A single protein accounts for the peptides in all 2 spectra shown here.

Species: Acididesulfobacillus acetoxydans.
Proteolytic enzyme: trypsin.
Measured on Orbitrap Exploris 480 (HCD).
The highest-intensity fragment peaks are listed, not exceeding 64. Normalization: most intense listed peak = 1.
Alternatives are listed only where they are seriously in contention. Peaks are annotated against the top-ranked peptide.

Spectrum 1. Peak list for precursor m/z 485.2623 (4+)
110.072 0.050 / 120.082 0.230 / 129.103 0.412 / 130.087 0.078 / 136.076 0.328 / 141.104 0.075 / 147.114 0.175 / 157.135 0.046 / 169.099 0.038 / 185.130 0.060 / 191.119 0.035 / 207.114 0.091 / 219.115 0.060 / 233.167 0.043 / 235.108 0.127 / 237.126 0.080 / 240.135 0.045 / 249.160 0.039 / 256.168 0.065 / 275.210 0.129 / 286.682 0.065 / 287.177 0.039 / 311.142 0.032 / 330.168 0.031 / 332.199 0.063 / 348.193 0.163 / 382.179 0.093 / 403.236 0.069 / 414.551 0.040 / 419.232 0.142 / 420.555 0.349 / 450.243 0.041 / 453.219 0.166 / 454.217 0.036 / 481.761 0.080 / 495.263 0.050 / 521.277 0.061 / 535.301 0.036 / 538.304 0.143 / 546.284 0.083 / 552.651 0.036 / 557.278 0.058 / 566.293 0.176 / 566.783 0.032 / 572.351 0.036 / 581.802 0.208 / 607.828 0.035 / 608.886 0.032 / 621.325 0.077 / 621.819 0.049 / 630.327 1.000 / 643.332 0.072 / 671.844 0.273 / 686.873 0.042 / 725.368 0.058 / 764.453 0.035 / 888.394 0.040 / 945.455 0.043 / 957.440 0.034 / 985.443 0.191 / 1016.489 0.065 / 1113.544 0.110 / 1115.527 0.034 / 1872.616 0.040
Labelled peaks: 120.082 -> immonium F, 129.103 -> y1-H2O, 130.087 -> y1-NH3, 136.076 -> immonium Y, 141.104 -> int(PA-CO), 147.114 -> y1, 157.135 -> int(AL-CO), 169.099 -> int(PA), 185.130 -> int(AL), 191.119 -> int(AF-CO), 207.114 -> a2, 219.115 -> int(AF), 235.108 -> b2, 256.168 -> int(ALA), 275.210 -> y2, 332.199 -> int(LAF), 348.193 -> b3, 403.236 -> int(ALAF), 419.232 -> b4, 420.555 -> y11+++, 481.761 -> y8++, 546.284 -> y9++, 581.802 -> y10++, 621.325 -> y11-H2O++, 621.819 -> y11-NH3++, 630.327 -> y11++, 686.873 -> y12++
Putative peptide: YALAFIPAEARAEMEKK
How sure: firm, 99%
Other candidates: none

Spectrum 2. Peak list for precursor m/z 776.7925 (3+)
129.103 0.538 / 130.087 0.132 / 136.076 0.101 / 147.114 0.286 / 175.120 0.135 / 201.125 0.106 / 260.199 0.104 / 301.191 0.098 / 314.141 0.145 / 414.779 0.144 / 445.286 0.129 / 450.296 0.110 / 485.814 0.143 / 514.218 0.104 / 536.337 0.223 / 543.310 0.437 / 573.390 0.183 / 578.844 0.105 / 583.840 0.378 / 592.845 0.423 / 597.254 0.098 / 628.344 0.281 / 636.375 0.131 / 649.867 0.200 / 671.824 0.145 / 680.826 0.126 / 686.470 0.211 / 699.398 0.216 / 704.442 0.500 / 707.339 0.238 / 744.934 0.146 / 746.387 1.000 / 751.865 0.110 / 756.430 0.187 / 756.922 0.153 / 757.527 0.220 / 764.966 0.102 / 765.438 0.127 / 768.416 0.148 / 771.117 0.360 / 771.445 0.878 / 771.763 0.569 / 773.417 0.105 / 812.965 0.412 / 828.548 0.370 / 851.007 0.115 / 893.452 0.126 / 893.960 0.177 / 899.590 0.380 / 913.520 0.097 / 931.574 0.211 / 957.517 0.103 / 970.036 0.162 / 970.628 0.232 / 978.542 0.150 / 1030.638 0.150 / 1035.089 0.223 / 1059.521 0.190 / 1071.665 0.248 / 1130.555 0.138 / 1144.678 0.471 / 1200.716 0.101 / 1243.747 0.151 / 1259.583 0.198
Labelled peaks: 129.103 -> y1-H2O, 130.087 -> y1-NH3, 147.114 -> y1, 260.199 -> y2, 543.310 -> b10++, 583.840 -> b11-H2O++, 592.845 -> b11++, 628.344 -> b6, 649.867 -> b12++, 699.398 -> b13++, 704.442 -> y6, 771.117 -> p-NH3+++, 771.445 -> p-NH3+++ M+1, 812.965 -> b15++, 851.007 -> y15++, 931.574 -> y8, 957.517 -> b9, 970.036 -> b18-NH3++, 978.542 -> b18++, 1030.638 -> y9, 1035.089 -> b19++, 1144.678 -> y10, 1243.747 -> y11
Putative peptide: VRVTGDKSNKVNVNIPFSLIK
How sure: firm, 99%
Other candidates: none
Probably co-isolated: RFEEALPTDAETAAAALKKAAR, charge 3, m/z 777.43; its peaks: 175.120 -> y1, 573.390 -> y5, 686.470 -> y6, 746.387 -> b6, 828.548 -> y8, 899.590 -> y9, 970.628 -> y10, 1059.521 -> b9, 1071.665 -> y11, 1130.555 -> b10, 1200.716 -> y12

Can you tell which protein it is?
YvlB/LiaX N-terminal domain-containing protein (DEACI_0703, A0A8S0WLK9).

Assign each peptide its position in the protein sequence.
VRVTGDKSNKVNVNIPFSLIK (74-94), YALAFIPAEARAEMEKK (102-118).

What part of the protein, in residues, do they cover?
23% of the sequence (38 out of 162 residues).